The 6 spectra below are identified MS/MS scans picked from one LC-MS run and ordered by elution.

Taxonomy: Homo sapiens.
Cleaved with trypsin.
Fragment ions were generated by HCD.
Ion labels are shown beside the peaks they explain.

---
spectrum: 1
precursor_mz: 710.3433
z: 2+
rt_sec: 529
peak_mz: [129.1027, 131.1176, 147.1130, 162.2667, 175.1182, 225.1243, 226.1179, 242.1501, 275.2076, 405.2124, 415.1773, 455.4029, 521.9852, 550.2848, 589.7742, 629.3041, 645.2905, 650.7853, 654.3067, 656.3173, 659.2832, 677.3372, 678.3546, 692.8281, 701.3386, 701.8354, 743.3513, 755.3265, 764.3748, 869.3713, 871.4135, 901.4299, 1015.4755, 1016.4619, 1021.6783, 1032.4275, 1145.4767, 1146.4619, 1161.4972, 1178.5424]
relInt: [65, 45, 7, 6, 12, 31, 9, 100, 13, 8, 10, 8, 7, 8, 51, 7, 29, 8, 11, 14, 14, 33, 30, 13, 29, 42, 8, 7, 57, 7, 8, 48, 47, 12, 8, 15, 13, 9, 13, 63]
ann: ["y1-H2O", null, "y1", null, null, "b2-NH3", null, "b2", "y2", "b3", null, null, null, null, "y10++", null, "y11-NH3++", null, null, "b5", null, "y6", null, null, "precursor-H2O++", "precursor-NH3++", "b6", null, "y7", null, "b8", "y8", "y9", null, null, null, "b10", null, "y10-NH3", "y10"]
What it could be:
1) LQYNHSGAC[Carbamidomethyl]NKK (prob. 99%)

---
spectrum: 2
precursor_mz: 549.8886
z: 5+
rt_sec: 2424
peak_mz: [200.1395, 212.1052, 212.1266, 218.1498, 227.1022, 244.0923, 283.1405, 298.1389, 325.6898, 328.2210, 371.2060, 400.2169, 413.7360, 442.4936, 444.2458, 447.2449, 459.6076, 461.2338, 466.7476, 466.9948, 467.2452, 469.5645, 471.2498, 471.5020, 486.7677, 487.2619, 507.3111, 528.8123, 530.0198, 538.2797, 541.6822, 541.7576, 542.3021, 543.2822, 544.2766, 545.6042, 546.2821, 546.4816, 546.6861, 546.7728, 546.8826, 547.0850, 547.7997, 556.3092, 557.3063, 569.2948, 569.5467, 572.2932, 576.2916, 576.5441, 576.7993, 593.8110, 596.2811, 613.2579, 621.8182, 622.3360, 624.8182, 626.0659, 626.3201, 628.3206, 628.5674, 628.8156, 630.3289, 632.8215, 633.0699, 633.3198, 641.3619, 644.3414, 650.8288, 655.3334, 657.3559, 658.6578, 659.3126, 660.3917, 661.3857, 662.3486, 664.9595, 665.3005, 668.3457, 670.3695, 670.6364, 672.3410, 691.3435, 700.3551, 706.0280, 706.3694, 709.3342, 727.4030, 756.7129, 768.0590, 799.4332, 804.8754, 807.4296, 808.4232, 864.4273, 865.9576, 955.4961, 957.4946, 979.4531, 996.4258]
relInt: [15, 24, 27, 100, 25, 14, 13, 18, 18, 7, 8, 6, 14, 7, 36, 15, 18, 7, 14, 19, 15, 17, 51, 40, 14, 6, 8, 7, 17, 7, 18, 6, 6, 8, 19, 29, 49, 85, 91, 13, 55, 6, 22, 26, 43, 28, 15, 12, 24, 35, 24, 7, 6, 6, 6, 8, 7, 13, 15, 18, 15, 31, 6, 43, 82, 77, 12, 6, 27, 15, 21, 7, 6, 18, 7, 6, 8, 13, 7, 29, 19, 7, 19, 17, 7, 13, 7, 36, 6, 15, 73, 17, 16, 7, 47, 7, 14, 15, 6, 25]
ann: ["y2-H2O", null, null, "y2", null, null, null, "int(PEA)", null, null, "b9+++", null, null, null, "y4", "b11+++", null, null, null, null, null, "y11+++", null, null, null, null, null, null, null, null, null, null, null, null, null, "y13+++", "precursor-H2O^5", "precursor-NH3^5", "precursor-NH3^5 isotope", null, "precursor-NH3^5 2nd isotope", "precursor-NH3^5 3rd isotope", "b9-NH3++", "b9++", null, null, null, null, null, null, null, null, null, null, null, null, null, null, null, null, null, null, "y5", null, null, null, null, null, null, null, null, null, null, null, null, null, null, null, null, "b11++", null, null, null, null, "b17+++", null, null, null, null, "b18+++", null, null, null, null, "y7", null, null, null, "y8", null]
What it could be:
1) RPAVRRPYDLDRRDDAYWPEAK (prob. 90%)

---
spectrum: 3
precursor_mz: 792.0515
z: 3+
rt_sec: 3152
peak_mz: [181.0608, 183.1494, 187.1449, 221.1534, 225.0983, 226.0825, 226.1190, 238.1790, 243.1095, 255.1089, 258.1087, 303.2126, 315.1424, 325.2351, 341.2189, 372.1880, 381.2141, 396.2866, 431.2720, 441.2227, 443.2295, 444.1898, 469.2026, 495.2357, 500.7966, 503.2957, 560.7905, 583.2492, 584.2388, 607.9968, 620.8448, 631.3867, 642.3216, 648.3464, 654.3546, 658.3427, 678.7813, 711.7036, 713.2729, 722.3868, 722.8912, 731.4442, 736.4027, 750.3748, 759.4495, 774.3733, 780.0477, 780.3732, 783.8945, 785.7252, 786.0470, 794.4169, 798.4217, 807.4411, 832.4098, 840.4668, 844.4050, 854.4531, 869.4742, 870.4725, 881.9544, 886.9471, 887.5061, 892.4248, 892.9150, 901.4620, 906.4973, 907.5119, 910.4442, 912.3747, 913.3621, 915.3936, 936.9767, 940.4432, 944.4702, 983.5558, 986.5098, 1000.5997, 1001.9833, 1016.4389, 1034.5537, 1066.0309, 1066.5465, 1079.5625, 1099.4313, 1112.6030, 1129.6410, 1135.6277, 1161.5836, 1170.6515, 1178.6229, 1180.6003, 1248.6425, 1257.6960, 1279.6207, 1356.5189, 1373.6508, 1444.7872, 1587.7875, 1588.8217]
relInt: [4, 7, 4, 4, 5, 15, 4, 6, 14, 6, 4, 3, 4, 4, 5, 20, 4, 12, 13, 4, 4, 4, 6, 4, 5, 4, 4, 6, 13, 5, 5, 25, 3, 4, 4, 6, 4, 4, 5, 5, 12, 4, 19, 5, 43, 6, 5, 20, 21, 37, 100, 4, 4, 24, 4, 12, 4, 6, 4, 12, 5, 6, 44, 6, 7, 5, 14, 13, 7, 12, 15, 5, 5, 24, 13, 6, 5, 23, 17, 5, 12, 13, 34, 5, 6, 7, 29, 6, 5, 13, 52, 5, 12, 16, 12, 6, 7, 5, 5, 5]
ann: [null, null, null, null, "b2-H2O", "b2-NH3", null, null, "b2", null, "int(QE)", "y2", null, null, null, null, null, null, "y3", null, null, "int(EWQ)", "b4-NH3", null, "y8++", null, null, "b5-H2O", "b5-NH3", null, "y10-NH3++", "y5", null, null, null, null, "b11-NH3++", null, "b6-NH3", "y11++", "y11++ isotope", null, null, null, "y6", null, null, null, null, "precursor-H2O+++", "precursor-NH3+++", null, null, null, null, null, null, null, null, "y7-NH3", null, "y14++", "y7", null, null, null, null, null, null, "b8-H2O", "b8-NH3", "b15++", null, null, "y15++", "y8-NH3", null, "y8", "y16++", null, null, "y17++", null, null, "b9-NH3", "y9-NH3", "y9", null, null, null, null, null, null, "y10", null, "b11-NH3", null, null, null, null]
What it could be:
1) QNKDDEAEWQELQQSIQRK selected as M+1 (prob. 90%)

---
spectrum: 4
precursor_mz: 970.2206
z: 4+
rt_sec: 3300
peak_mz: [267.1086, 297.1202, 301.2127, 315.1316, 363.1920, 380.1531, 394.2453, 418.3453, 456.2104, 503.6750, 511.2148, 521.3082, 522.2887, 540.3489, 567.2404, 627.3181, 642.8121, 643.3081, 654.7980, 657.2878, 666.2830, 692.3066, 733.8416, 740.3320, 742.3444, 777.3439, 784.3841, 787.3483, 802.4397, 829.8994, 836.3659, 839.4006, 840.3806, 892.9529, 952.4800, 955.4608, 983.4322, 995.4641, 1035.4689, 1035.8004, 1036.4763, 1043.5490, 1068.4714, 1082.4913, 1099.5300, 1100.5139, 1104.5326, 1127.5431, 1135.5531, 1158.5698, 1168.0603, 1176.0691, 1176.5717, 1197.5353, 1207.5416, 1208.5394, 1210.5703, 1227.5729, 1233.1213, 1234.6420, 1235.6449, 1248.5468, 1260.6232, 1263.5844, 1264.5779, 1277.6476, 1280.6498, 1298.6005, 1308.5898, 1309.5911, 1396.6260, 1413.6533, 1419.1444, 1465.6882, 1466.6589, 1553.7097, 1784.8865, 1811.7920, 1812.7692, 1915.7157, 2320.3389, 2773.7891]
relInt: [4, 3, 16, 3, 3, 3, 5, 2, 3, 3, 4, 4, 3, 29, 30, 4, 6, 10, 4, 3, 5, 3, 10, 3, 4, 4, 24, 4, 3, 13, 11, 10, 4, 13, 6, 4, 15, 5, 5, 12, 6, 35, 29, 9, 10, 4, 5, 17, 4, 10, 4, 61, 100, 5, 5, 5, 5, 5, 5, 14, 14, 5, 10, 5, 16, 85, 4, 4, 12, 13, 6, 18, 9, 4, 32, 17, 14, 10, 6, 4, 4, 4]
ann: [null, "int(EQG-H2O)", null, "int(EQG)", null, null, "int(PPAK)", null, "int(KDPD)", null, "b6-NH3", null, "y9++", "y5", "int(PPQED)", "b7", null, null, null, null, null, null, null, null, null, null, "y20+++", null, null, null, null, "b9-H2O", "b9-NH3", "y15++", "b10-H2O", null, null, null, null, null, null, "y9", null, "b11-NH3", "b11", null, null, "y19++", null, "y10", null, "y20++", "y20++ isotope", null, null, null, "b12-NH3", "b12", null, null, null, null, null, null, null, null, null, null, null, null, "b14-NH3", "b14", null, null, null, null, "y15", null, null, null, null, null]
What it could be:
1) VGANGEVETLEQGELPPQEDPSWQKDPDYQPPAKK selected as M+1 (prob. 90%)

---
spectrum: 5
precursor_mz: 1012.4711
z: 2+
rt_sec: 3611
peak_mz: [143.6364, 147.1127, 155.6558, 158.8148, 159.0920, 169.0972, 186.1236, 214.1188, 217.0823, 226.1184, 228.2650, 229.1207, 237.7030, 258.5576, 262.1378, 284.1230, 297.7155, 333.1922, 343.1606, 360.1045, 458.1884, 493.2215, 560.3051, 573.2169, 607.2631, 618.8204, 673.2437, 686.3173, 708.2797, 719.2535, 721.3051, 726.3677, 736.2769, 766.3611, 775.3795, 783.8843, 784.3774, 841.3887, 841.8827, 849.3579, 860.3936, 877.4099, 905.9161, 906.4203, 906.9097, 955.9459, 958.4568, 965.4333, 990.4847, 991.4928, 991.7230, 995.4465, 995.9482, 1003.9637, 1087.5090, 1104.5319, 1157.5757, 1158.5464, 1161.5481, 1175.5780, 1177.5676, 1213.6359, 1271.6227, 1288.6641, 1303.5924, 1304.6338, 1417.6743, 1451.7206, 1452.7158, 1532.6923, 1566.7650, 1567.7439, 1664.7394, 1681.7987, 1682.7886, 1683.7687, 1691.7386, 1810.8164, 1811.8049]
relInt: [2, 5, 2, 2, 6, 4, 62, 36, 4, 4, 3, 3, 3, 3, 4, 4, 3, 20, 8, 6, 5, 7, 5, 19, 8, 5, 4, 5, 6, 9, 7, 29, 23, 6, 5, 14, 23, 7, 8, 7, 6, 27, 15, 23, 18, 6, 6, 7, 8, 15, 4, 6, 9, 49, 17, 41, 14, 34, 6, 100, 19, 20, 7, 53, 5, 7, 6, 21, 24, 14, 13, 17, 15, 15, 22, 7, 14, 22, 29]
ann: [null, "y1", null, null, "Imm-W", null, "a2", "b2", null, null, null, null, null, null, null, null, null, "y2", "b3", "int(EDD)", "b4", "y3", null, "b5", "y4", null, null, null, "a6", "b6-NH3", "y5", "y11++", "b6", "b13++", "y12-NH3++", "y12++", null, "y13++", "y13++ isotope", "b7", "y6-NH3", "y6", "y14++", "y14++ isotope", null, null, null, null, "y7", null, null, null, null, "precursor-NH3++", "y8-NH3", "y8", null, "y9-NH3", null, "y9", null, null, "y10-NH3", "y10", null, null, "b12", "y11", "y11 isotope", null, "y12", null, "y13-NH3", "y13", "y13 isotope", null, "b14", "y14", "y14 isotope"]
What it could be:
1) NVEDDYIANLRNNC[Carbamidomethyl]WK (prob. 99%)

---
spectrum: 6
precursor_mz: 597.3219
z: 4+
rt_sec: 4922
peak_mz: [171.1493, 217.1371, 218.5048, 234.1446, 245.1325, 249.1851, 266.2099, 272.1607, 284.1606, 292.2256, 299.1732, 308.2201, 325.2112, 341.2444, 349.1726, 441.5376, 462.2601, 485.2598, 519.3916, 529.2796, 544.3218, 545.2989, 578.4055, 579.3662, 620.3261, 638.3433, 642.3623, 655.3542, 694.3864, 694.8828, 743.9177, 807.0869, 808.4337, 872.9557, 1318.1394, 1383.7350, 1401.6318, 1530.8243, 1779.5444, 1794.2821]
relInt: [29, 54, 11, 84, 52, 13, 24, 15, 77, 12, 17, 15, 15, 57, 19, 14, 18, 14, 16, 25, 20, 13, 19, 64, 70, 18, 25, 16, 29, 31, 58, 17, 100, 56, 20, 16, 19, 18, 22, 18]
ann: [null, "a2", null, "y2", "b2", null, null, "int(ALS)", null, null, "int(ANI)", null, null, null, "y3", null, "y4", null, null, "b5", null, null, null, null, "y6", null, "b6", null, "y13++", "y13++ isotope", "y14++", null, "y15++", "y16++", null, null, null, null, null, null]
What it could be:
1) IMVANIEEVLQRGEALSALDSK (prob. 90%)